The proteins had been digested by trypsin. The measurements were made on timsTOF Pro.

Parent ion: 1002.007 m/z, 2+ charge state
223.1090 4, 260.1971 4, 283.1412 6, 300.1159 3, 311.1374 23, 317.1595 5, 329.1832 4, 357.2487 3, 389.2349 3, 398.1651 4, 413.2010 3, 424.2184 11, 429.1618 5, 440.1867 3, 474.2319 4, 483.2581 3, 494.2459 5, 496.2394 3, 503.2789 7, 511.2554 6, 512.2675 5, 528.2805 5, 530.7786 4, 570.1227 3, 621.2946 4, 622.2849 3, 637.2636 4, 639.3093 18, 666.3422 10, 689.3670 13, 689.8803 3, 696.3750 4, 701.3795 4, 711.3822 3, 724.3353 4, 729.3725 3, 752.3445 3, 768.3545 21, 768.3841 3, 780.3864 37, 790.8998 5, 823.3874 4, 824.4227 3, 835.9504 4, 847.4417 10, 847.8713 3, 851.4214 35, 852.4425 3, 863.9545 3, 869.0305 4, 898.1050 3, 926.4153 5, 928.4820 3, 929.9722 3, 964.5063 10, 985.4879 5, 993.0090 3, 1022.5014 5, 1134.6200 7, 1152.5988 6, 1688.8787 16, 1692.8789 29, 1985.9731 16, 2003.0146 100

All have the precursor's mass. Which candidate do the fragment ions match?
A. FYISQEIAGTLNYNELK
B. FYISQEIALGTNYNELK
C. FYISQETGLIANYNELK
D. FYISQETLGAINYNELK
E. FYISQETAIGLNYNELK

Answer: C (FYISQETGLIANYNELK).

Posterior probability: 99%
Annotation: 260.1971 is y2, 283.1412 is a2, 311.1374 is b2, 329.1832 is internal-ISQ, 389.2349 is y3, 424.2184 is b3, 483.2581 is a4, 503.2789 is y4, 511.2554 is b4, 530.7786 is y9-NH3++, 621.2946 is b5-H2O, 622.2849 is b5-NH3, 639.3093 is b5, 666.3422 is y5, 768.3545 is b6, 780.3864 is y6, 851.4214 is y7, 926.4153 is b8, 928.4820 is y16++, 964.5063 is y8, 993.0090 is p-H2O++, 1134.6200 is y10, 1152.5988 is b10, 1692.8789 is y15, 2003.0146 is p